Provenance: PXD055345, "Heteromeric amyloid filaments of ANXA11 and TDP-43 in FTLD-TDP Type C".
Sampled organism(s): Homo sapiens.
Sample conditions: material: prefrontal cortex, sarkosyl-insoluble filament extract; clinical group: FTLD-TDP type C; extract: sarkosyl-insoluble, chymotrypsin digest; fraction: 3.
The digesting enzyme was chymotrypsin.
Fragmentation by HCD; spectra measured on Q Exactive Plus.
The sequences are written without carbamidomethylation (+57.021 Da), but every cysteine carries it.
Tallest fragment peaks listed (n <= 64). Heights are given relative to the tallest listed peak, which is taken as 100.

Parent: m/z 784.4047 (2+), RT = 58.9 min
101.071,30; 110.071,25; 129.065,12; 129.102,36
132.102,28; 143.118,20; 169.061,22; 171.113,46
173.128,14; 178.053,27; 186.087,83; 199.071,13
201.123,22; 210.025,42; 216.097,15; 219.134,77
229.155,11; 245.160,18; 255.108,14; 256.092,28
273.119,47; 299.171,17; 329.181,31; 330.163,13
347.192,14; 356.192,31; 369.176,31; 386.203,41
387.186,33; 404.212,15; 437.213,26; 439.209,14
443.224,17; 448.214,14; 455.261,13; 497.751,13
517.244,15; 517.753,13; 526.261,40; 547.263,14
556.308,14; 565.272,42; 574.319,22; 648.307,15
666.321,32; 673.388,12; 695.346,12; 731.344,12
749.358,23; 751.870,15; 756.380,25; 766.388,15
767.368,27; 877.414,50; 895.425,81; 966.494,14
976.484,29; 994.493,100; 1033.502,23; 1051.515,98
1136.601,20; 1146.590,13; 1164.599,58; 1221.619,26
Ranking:
1. EAVHQTTQVGLGQSL (confidence 99%)
Theoretical neutral mass: 1566.8002 Da; Protein match: Succinate--CoA ligase [ADP/GDP-forming] subunit alpha, mitochondrial (SUCLG1, P53597); Residues: 208-222; Organism: Homo sapiens; Observed mass: 1566.795 Da; Stretches of unproven order: E1-H4
Interpreted peaks:
y1	132.102
y2	219.134
y3	347.192
y4	404.212
y6	574.319
y7	673.388
b4	437.213
b5	565.272
b6	666.321
b7	767.368
b8	895.425
b8++	448.214
b9	994.493
b9++	497.751
b10	1051.515
b10++	526.261
b11	1164.599
b12	1221.619
y2-H2O	201.123
y3-H2O	329.181
y3-NH3	330.163
y4-H2O	386.203
y4-NH3	387.186
y6-H2O	556.308
b5-H2O	547.263
b6-H2O	648.307
b7-H2O	749.358
b8-H2O	877.414
b8-H2O++	439.209
b9-H2O	976.484
b10-H2O	1033.502
b10-NH3++	517.753
b11-H2O	1146.590
a9	966.494
a11	1136.601
AV-CO internal	143.118
AV internal	171.113
GQ internal	186.087
QS internal	216.097
GQS-H2O internal	255.108
GQS internal	273.119
LGQ internal	299.171
GLGQ internal	356.192
imm Q	101.071
imm H	110.071